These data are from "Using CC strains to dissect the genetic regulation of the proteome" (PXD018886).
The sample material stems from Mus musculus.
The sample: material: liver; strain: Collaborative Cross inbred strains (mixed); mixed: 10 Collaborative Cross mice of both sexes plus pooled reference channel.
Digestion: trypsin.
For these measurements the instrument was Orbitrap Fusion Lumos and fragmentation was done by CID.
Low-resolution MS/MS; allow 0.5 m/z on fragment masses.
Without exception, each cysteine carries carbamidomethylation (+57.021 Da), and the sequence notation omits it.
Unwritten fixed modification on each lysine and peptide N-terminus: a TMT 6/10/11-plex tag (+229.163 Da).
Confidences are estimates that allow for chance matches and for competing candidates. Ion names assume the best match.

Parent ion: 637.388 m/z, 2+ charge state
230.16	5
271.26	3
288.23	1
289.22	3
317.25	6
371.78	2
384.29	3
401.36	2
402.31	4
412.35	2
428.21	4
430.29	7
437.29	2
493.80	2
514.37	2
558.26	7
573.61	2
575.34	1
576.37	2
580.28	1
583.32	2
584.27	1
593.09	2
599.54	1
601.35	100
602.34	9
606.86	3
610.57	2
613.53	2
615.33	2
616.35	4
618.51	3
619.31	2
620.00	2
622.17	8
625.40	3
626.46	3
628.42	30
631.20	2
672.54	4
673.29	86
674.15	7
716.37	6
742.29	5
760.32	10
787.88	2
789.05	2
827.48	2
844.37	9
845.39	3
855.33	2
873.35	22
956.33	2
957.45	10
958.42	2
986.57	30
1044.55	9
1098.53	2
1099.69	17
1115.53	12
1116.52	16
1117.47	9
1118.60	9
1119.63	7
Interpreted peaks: 289.22: a1+, 317.25: b1+, 384.29: y3-NH3+, 401.36: y3+, 402.31: a2+, 430.29: b2+, 558.26: b3+, 583.32: y5-H2O+, 601.35: y5+, 602.34: y5+ 13C, 628.42: precursor-H2O++, 673.29: b4+, 674.15: b4+ 13C, 716.37: y6+, 742.29: b5-H2O+, 760.32: b5+, 844.37: y7+, 855.33: b6-H2O+, 873.35: b6+, 957.45: y8+, 958.42: y8+ 13C, 986.57: b7+, 1099.69: b8+
Rank 1: SIQDSLLIR (confident, 99%)
Modified residues: only the fixed ones; Calculated mass: 1272.7604 Da; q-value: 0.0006; Specificity: one end was not made by the enzyme; Order not fixed by the main ion series: none